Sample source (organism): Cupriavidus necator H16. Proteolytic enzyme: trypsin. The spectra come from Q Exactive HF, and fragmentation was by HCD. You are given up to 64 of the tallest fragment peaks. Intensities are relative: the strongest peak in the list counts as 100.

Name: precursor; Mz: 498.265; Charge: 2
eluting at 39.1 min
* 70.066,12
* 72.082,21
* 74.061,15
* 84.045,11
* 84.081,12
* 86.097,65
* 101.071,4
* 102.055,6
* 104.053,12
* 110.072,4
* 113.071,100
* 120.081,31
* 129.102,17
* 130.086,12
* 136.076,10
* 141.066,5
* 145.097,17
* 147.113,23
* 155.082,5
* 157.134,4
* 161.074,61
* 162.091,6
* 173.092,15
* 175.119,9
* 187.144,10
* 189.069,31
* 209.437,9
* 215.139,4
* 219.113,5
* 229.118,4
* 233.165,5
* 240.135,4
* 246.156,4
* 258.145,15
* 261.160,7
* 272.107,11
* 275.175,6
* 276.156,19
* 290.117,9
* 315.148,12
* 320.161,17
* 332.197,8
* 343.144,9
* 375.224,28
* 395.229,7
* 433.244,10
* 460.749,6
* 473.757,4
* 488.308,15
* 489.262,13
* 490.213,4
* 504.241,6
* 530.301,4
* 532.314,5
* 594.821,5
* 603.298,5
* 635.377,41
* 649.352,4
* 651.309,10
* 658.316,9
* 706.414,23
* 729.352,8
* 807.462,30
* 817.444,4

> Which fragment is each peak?
147.113 [y1 +K], 276.156 [y2 +E], 375.224 [y3 +V], 488.308 [y4 +I], 635.377 [y5 +F], 706.414 [y6 +A], 807.462 [y7 +T], 189.069 [b2 +GM], 290.117 [b3 +T], 129.102 [y1-18], 130.086 [y1-17], 258.145 [y2-18], 395.229 [y7-18^2+], 460.749 [y8-18^2+], 272.107 [b3-18], 343.144 [b4-18], 490.213 [b5-18], 603.298 [b6-18], 161.074 [a2], 489.262 [prec-18^2+], 145.097 [int(TA-28)], 155.082 [int(TA-18)], 173.092 [int(TA)], 219.113 [int(AF)], 229.118 [int(VE)], 233.165 [int(FI-28)], 261.160 [int(FI)], 320.161 [int(TAF)], 332.197 [int(AFI)], 433.244 [int(TAFI)], 72.082 [immonium V], 74.061 [immonium T], 84.045 [immonium E-18], 84.081 [immonium K-17], 86.097 [immonium L/I], 102.055 [immonium E], 104.053 [immonium M], 120.081 [immonium F]

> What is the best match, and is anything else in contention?
GMTAFIVEK (prob. 0.99)

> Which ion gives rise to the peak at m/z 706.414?
The ion y6 accounts for m/z 706.414: the last 6 residues (AFIVEK), charge 1+.

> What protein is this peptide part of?
Isovaleryl-CoA dehydrogenase, mitochondrial (ivd1, Q0KFA2), residues 186 to 194 (not unique: other genes encoding it, 1).